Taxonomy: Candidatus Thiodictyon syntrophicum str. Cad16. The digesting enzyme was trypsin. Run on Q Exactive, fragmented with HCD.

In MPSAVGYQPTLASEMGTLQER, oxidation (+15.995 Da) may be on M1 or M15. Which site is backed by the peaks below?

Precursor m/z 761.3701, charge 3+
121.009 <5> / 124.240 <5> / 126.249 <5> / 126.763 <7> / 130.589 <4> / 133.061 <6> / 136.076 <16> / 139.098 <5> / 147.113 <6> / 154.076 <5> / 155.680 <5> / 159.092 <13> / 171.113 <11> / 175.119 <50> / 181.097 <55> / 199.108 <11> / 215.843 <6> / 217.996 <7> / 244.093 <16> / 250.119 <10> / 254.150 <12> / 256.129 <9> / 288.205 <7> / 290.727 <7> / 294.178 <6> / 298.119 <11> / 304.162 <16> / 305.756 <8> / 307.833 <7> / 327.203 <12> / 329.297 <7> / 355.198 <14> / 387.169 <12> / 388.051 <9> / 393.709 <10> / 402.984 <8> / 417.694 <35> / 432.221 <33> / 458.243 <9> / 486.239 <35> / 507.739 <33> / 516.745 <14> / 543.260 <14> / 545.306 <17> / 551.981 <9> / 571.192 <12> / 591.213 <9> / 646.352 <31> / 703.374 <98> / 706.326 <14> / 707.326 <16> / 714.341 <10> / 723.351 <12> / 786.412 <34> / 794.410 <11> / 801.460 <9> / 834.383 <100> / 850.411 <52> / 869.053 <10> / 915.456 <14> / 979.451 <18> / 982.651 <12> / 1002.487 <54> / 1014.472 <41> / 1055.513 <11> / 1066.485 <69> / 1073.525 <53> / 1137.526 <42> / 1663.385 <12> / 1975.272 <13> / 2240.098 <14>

The ion evidence from b8 at 834.383, y7 at 850.411 and y9 at 1066.485 matches a modified M15 and not a modification on M1. MPSAVGYQPTLASEM(+15.99)GTLQER, modified at M15.

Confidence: highly likely, 90%
Assigned peaks: {"175.119": "y1", "304.162": "y2", "432.221": "y3", "545.306": "y4", "646.352": "y5", "703.374": "y6", "850.411": "y7", "979.451": "y8", "1066.485": "y9", "1137.526": "y10", "387.169": "b4", "486.239": "b5", "543.260": "b6", "706.326": "b7", "834.383": "b8", "786.412": "y7-64", "915.456": "y8-64", "1002.487": "y9-64", "1073.525": "y10-64", "298.119": "b3-18", "1014.472": "b10-18", "458.243": "a5", "171.113": "int(AV)", "181.097": "int(PT-18)", "199.108": "int(PT)", "256.129": "int(PSA)", "355.198": "int(PSAV)", "136.076": "imm. Y"}